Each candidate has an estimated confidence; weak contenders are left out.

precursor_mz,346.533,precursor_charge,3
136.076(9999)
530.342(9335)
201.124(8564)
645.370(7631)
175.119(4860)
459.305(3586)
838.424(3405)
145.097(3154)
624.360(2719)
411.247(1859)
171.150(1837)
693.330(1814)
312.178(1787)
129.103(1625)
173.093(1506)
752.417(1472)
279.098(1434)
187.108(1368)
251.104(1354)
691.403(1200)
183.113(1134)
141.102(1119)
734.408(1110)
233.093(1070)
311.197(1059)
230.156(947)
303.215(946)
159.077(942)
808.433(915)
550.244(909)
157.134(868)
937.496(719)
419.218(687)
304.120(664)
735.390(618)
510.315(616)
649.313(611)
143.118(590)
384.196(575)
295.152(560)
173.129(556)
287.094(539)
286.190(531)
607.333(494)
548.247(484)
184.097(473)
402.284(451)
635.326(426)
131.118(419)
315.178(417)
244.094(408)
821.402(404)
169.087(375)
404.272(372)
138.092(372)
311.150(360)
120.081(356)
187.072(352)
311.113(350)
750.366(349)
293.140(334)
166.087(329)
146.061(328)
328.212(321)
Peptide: TAIQNVVHR [99%]
Theoretical neutral mass: 1036.5778 Da
Intensity explained: 20%
Bonds covered: 7 of 8
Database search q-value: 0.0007
Fragment ions: a2 (145.097), b2 (173.093), y1 (175.119), y2-NH3 (295.152), y2 (312.178), y3 (411.247), y4 (510.315), y5-NH3 (607.333), y5 (624.360), y6-NH3 (735.390), y6 (752.417)

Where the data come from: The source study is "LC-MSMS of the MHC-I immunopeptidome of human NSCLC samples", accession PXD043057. The sample under study is from Homo sapiens. Sample conditions: material: lung tumor tissue; clinical group: non-small cell lung carcinoma; extract: MHC class I immunoprecipitation (W6/32), eluted peptides. Undigested sample; no protease applied. The mass spectrometer was orbitrap.